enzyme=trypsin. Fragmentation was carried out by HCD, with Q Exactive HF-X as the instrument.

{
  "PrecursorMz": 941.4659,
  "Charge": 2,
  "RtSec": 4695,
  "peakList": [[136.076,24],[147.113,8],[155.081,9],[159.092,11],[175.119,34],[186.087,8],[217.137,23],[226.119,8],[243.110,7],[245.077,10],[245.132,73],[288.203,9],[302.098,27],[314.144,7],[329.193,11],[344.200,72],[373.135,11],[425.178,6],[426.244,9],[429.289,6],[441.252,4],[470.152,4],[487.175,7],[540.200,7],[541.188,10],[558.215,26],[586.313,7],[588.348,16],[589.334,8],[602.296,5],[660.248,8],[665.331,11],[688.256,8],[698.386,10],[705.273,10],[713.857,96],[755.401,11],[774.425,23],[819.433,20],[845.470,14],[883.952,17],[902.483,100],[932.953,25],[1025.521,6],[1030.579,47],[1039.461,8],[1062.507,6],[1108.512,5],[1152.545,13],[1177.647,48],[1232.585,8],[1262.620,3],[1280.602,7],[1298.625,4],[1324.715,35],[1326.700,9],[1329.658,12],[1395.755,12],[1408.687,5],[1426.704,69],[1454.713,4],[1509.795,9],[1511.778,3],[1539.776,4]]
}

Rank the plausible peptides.
DEGANAFFKGAWSNVLR, 0.99

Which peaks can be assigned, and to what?
| m/z | ion |
|---|---|
| 159.092 | immonium W |
| 175.119 | y1 |
| 186.087 | AN internal |
| 243.110 | GAN internal |
| 245.077 | b2 |
| 288.203 | y2 |
| 302.098 | b3 |
| 314.144 | GANA internal |
| 373.135 | b4 |
| 470.152 | b5-NH3 |
| 487.175 | b5 |
| 540.200 | b6-H2O |
| 541.188 | b6-NH3 |
| 558.215 | b6 |
| 588.348 | y5 |
| 688.256 | b7-NH3 |
| 698.386 | y12 2+ |
| 755.401 | y13 2+ |
| 774.425 | y6 |
| 819.433 | y15 2+ |
| 845.470 | y7 |
| 883.952 | y16 2+ |
| 902.483 | y8 |
| 932.953 | prec-NH3 2+ |
| 1030.579 | y9 |
| 1108.512 | b11 |
| 1177.647 | y10 |
| 1324.715 | y11 |
| 1395.755 | y12 |
| 1509.795 | y13 |

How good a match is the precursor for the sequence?
The theoretical value, m/z 941.4657, yields a relative error of +0.2 ppm.

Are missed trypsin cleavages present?
Cleavage was missed after K9, for a total of 1.